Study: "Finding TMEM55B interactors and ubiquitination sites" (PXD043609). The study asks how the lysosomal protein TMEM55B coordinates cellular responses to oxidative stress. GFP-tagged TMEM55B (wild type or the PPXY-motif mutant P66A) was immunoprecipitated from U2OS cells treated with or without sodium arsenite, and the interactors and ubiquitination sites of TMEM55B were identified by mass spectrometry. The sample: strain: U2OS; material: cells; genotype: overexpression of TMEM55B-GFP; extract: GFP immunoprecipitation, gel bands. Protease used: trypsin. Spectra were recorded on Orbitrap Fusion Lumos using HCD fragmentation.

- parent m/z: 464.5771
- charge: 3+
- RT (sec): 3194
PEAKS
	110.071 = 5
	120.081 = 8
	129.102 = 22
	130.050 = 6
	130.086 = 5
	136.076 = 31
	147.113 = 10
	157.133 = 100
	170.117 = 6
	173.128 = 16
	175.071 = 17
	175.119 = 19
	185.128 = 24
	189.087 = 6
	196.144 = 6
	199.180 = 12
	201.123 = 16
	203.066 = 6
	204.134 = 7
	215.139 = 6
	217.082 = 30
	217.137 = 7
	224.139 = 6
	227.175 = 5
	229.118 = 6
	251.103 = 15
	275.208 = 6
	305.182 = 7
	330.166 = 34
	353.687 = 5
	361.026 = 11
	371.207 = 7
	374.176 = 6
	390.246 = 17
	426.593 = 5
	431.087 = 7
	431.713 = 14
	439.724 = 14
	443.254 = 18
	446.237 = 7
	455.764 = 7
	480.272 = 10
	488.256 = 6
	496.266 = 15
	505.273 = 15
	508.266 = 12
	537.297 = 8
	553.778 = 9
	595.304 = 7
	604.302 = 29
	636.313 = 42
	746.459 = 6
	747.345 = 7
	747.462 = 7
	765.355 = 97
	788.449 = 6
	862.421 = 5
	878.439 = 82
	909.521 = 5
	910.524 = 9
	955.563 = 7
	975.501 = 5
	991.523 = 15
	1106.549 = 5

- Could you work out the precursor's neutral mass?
  It comes to 1390.709 Da, via (m/z − 1.00728) × 3.

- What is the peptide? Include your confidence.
  AITDIIEMDSKR, probability 99%

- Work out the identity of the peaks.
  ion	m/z
a2	157.13
internal DS-CO	175.07
y1	175.12
b2	185.13
internal TD-CO	189.09
internal II-CO	199.18
internal DI-CO	201.12
internal DS	203.07
internal IT	215.14
internal TD	217.08
internal II	227.18
internal DI	229.12
internal ITD	330.17
y6-H2O^2	374.18
y3	390.25
y7^2	439.72
y8^2	496.27
y4	505.27
y9^2	553.78
y10^2	604.30
y5	636.31
y6-H2O	747.35
y6	765.36
y7	878.44
y8	991.52
y9	1106.55

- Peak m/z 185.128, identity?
  The m/z 185.128 peak is b2, meaning the first 2 residues (AI), charge 1+.